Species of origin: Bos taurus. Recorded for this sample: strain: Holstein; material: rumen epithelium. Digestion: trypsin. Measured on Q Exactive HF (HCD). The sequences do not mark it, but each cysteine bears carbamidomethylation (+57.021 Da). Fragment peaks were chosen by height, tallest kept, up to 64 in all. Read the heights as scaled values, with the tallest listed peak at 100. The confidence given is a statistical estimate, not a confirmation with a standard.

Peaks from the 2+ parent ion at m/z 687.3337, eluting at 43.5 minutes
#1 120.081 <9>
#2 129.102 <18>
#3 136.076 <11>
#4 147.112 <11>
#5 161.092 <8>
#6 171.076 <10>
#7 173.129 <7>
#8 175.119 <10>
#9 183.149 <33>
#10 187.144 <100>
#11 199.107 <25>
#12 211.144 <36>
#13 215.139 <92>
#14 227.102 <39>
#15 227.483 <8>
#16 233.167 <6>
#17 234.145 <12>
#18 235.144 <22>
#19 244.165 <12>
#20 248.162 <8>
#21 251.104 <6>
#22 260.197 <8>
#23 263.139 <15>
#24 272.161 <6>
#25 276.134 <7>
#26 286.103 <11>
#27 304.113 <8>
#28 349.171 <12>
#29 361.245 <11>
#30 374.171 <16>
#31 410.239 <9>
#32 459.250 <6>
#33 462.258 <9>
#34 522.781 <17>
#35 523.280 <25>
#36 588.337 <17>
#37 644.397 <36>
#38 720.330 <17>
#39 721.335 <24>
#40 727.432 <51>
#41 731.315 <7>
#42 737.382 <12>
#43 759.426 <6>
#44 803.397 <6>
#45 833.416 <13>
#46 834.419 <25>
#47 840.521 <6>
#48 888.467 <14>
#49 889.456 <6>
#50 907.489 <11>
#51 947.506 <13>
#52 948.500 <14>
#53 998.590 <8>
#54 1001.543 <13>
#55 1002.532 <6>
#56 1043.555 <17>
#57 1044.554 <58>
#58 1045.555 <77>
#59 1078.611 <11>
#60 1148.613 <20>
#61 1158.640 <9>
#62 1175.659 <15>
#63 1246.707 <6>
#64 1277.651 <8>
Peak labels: 120.08 [immonium F] | 129.10 [y(1)-H2O] | 136.08 [immonium Y] | 147.11 [y(1)] | 161.09 [a(2)] | 171.08 [b(2)-H2O] | 234.15 [y(2)] | 286.10 [b(3)-H2O] | 304.11 [b(3)] | 349.17 [y(3)] | 462.26 [y(4)] | 737.38 [y(6)] | 907.49 [y(8)]
Possible identities:
- STDYGIFQIN[Deamidated]SK: 0.90
Mods: deamidation on N10; Elemental formula: C61H92N14O22; Theoretical neutral mass: 1372.6511 Da; Precursor mass error: +1.3 ppm; Explained intensity: 12%; Bond coverage: 7 of 11; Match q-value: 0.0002; Order not shown by the fragments: S1-D3, G5-I6, F7-Q8